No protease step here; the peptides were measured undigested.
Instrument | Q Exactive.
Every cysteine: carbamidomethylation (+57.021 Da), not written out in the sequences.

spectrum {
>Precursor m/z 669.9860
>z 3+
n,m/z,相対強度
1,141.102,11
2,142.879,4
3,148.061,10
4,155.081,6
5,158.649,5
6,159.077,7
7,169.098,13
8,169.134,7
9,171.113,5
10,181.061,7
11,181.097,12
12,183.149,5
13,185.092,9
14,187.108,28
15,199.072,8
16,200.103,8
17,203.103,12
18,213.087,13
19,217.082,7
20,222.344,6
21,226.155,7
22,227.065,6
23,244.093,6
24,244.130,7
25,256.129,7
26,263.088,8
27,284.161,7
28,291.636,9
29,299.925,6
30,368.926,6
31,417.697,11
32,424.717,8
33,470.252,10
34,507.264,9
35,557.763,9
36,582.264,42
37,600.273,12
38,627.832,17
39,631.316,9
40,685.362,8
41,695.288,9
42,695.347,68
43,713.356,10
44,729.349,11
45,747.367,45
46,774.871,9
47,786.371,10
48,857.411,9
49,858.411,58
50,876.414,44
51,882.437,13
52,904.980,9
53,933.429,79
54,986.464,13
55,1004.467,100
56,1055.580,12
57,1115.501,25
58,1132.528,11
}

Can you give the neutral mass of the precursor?
2006.936 Da, from (m/z − 1.00728) × 3.

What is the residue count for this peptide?
18 residues in total.

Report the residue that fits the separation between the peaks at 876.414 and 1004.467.
It works out to 128.053, which fits glutamine (Q) (residue mass 128.059).

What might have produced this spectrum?
- EDAQRLYQAGEGRLGTDE (99%)

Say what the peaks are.
* 1004.47 = b(8)+
* 933.43 = y(9)+
* 695.35 = b(6)-H2O+
* 858.41 = b(7)-H2O+
* 747.37 = y(7)+
* 876.41 = b(7)+
* 582.26 = b(5)-H2O+
* 1115.50 = b(10)-NH3+
* 882.44 = y(16)++
* 986.46 = b(8)-H2O+
* 600.27 = b(5)+
* 729.35 = y(7)-H2O+
* 1132.53 = b(10)+
* 148.06 = y(1)+
* 713.36 = b(6)+
* 557.76 = b(10)-H2O++
* 291.64 = b(5)-H2O++
* 263.09 = y(2)+
* 685.36 = a(6)+
* 200.10 = internal AQ
* 159.08 = internal GT
* 217.08 = a(2)+
* 227.07 = b(2)-H2O+
* 244.09 = internal GEG
* 171.11 = internal LG

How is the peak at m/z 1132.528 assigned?
m/z: 1132.528 | Ion: b(10)+ | Description: the first 10 residues (EDAQRLYQAG), charge 1+

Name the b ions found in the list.
b5, b6, b7, b8 and b10.

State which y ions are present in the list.
y1, y2, y7, y9 and y16.